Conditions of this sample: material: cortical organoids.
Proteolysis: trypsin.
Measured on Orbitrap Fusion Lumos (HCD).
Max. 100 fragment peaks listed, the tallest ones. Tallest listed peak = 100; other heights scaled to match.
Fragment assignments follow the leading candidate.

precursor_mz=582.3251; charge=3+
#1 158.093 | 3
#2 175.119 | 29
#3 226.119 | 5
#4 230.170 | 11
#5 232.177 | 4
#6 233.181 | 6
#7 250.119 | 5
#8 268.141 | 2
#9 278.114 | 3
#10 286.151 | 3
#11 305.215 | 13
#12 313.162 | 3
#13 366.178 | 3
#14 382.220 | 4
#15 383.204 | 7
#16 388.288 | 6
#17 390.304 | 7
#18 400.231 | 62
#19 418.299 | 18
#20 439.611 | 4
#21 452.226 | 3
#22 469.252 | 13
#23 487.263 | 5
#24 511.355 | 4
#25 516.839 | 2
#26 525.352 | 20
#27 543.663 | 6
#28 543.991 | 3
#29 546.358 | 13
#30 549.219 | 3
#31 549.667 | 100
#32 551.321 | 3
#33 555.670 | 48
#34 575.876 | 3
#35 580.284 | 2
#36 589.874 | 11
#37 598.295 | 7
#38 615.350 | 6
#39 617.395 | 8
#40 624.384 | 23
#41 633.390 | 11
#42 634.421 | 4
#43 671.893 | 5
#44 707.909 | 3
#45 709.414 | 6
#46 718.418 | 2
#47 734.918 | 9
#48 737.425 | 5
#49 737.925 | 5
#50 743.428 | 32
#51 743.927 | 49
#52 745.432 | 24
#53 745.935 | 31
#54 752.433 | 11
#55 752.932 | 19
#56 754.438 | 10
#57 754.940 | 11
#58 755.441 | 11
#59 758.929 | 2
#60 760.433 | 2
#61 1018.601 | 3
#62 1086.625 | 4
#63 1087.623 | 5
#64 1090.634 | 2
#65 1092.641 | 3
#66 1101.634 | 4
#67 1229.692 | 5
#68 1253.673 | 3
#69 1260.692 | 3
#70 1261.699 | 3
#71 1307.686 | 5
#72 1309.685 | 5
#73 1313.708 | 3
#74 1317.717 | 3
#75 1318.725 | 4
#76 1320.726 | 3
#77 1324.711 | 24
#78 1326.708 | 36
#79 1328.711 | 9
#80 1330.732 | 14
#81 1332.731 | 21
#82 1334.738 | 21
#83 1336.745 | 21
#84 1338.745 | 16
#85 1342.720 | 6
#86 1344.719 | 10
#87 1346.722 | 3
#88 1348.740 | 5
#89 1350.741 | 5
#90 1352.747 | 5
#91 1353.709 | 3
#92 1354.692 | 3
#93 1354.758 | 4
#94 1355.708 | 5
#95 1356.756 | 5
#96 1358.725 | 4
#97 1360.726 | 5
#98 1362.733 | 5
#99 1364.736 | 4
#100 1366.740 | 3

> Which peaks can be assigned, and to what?
mz,ion
158.093,y1-NH3
175.119,y1
286.151,y2-NH3
305.215,whole tag
382.220,y3-H2O
383.204,y3-NH3
390.304,a1
400.231,y3
418.299,b1
469.252,y4-H3PO4
516.839,b4-NH3 2+
525.352,b4 2+
546.358,b2
549.219,y4-H2O
549.667,prec-H3PO4 3+
551.321,y7-H3PO4 2+
589.874,b5 2+
598.295,y5-H3PO4
615.350,y8-H3PO4 2+
617.395,b3
624.384,b6-H3PO4 2+
633.390,int AK(+304.21)E
1101.634,y7-H3PO4
1229.692,y8-H3PO4
1328.711,b6-NH3

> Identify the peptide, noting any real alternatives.
(+304.21)-LQAK(+304.21)ES(+79.97)PQR
Estimated confidence: 0.99

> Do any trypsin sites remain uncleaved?
1, namely after K4.

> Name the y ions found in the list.
y1 and y3.

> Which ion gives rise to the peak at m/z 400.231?
m/z 400.231 is due to y3, that is, the last 3 residues (PQR), charge 1+.

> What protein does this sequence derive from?
WD repeat-containing protein 43 (WDR43, Q15061), residues 72 to 80.